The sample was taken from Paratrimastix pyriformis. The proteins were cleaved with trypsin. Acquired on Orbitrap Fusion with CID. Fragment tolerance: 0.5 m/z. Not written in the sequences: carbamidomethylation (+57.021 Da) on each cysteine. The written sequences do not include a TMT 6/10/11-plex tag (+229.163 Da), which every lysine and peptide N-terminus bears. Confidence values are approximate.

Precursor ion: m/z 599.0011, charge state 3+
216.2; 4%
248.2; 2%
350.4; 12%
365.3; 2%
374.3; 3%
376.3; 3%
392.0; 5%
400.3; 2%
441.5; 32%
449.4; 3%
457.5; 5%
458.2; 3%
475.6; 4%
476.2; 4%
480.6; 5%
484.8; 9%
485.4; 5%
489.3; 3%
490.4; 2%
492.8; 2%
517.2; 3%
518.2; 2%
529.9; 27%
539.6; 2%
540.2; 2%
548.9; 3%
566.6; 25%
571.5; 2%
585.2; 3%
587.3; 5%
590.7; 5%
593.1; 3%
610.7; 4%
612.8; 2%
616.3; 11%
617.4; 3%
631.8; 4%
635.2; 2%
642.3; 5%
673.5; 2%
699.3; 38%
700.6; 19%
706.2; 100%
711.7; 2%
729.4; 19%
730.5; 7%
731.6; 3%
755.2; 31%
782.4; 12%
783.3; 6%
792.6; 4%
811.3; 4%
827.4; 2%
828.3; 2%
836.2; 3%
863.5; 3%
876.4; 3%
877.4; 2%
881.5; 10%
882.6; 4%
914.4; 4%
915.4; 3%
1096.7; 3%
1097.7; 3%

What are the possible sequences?
GLPIDGVSQPEVQAR
Chance of being right: 99%
Close rivals: none close

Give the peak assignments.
[(374.3, "y3"), (699.3, "y6"), (350.4, "y6++"), (827.4, "y7"), (914.4, "y8"), (755.2, "y14++"), (400.3, "b2"), (782.4, "b6"), (881.5, "b7"), (441.5, "b7++"), (484.8, "b8++"), (1096.7, "b9"), (783.3, "b6 M+1"), (882.6, "b7 M+1")]

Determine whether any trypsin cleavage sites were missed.
There are none.

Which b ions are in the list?
b2, b6, b7, b8 and b9.

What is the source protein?
E3 ubiquitin-protein ligase (PAPYR_5673, A0ABQ8UGX6), residues 3153 to 3167.